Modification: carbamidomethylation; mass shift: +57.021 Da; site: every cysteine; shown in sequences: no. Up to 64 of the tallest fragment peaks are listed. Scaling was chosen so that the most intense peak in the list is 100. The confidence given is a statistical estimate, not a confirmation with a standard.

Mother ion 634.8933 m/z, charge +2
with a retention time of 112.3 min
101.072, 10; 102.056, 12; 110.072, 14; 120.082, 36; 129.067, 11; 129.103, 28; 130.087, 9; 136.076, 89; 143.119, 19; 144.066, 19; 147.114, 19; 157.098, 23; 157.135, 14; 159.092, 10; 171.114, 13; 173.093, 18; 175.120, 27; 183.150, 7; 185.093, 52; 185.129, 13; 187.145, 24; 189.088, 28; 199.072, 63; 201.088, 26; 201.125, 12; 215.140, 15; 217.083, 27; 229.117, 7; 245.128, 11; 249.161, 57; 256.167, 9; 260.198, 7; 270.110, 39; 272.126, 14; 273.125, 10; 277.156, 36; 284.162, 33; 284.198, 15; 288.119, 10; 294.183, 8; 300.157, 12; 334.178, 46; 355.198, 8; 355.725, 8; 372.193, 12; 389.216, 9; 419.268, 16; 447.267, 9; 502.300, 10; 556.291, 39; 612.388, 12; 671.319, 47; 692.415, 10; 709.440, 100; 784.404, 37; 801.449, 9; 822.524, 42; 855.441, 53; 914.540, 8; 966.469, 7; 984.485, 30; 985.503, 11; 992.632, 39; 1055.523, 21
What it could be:
1. YLGILPPVAVAR [confident, 99%]
Molecular formula: C61H101N15O14; Calculated monoisotopic mass: 1267.7652 Da; Precursor error: +5.4 ppm; Intensity explained: 34%; Bonds covered: 6 of 11; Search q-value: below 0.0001; Protein match: Pentafunctional AROM polypeptide (ARO1, Q5AME2); Taxon: Candida albicans; Observed mass: 1267.772 Da; Order not fixed by the main ion series: Y1-L2, P7-A11
What each peak is:
y1 175.120
y6 612.388
y7 709.440
y8 822.524
y10 992.632
b2 277.156
b3 334.178
b4 447.267
y7-NH3 692.415
a2 249.161
a4 419.268
LGI internal 284.198
PPV internal 294.183
imm Y 136.076

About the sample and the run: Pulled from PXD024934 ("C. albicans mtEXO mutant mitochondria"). The sample was prepared from Candida albicans. Sample details: material: isolated mitochondria; extract: FASP trypsin digest. Digested with trypsin. Fragment spectra were generated by HCD and measured on LTQ Orbitrap Elite.